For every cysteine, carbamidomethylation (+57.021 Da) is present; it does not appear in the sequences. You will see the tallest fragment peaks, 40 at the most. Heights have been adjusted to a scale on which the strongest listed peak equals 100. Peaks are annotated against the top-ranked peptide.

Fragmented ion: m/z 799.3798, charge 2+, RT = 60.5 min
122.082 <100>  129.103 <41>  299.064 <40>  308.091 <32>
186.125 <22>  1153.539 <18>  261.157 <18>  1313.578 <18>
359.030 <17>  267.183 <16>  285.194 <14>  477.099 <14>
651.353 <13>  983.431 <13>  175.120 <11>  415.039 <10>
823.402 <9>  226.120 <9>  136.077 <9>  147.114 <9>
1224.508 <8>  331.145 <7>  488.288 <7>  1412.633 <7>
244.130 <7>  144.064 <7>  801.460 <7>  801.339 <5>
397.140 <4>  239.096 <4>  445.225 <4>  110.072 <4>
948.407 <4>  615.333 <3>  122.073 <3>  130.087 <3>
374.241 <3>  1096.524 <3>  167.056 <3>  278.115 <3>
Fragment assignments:
  147.11 y1 +K
  261.16 y2 +N
  374.24 y3 +L
  488.29 y4 +N
  651.35 y5 +Y
  823.40 y7 +GD
  983.43 y8 +C
  1096.52 y9 +L
  1153.54 y10 +G
  1313.58 y11 +C
  1412.63 y12 +V
  186.13 b2 +GK
  285.19 b3 +V
  445.23 b4 +C
  615.33 b6 +GL
  1224.51 b11
  129.10 y1-H2O
  130.09 y1-NH3
  244.13 y2-NH3
  267.18 b3-H2O
  331.15 int. CGL
  136.08 Y immonium
Top hit: GKVCGLCGDYNLNK (99%)
Mods: only the fixed ones
Monoisotopic mass: 1596.7388 Da
Precursor mass error: +3.9 ppm
Intensity explained: 48%
Backbone bonds with an ion: 11 of 13
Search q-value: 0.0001
Stretches of unproven order: G1-K2, G8-D9

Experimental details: The study's record names Ixodes scapularis and Oryctolagus cuniculus. Experimental condition: extract: urea protein extract, trypsin digest. Protease used: trypsin. Measurements were performed with Q Exactive HF as the instrument.